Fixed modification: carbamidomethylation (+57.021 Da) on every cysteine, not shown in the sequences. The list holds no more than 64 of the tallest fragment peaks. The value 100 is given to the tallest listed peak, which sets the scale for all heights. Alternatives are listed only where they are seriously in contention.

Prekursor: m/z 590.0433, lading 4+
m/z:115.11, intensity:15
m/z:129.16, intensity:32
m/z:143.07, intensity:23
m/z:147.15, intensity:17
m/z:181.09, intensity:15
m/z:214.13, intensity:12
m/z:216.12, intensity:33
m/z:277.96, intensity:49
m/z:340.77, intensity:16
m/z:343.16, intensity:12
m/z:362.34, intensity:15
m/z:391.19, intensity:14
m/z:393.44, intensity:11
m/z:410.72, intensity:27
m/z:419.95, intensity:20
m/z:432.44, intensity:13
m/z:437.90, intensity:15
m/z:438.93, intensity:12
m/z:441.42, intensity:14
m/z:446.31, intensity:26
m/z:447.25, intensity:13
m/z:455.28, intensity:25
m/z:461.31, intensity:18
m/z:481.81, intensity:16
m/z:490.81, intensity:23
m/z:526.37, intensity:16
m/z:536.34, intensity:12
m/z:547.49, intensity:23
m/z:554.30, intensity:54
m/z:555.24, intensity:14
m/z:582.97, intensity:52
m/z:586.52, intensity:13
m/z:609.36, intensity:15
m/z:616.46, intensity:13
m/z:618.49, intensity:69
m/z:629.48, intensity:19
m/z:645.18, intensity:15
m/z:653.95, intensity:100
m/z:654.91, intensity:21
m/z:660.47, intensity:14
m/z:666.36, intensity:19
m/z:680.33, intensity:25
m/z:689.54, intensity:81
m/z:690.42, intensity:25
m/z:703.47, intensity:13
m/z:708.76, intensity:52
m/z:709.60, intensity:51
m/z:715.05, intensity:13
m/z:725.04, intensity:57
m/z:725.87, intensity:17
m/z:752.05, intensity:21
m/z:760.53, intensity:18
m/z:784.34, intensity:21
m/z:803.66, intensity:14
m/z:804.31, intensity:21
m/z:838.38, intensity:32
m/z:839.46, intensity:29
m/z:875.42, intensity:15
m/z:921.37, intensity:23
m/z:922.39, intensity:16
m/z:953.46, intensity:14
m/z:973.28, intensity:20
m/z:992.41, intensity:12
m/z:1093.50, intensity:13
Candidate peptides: {"SQQQHAASAAAAAATAHQQHLMK": 0.99}
Error: -0.6 ppm; Share of listed intensity explained: 54%; Bond coverage: 16 of 22; Precursor neutral mass: 2356.144 Da
Assigned peaks:
ion	m/z
y12++	653.95
y13++	689.54
y11++	618.49
y14++	725.04
y10++	582.97
y2	277.96
b2	216.12
y1-H2O	129.16
b8	838.38
b6	680.33
b9++ or b4-NH3	455.28
y9++	547.49
b10++	490.81
y7	921.37
y6	784.34
b8++	419.95
y15++	760.53
y7++	461.31
y1	147.15
b11++	526.37
y7 iso1	922.39
b6++	340.77
b5 or y11-H2O++	609.36
y18++	875.42
y3	391.19
y9	1093.50
y8	992.41

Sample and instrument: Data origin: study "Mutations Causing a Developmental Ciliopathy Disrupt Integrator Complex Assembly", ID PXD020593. The study's record names Drosophila melanogaster and Homo sapiens. Sample details: strain: S2. Peptides were generated by digestion with trypsin. Tandem mass spectra were obtained on Orbitrap Fusion. Low-resolution MS/MS; allow 0.5 m/z on fragment masses.